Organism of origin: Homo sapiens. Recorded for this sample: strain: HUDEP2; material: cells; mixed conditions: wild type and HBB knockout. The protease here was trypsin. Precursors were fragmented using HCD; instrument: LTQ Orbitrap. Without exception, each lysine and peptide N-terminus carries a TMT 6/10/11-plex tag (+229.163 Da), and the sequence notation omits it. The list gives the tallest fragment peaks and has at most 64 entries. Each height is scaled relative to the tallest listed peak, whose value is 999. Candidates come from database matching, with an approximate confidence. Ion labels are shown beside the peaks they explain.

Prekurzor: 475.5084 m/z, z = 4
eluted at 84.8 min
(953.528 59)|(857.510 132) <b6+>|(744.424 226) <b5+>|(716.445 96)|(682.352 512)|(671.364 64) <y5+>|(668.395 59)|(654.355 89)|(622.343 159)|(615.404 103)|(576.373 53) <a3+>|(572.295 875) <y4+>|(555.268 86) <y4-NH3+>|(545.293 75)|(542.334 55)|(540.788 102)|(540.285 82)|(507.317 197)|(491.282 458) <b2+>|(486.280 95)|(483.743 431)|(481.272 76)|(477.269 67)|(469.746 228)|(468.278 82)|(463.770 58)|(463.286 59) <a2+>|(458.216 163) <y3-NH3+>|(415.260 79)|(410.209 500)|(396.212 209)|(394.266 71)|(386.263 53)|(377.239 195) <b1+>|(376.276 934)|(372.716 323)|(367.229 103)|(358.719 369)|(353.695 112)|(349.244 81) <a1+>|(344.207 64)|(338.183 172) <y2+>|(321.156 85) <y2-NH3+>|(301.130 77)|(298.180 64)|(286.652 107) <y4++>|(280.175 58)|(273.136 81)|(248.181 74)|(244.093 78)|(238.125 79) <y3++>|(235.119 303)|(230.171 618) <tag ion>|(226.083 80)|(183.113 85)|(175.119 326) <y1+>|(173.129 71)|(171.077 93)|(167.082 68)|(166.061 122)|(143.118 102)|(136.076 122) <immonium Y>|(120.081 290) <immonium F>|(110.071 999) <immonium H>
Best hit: FNLT[Dehydrated]GLNEQVPHYR [0.85]; else none of these [0.15]
Mods: dehydration on T4 | Formula: C84[13C]4H132N23[15N]O23 | Monoisotopic mass: 1898.0002 Da | Mass error: +2.3 ppm | Explained intensity: 43% | Cleavages seen: 9 of 13 | Protein's organism: Homo sapiens | Residues the ladder does not order: L3-G5, N7-Q9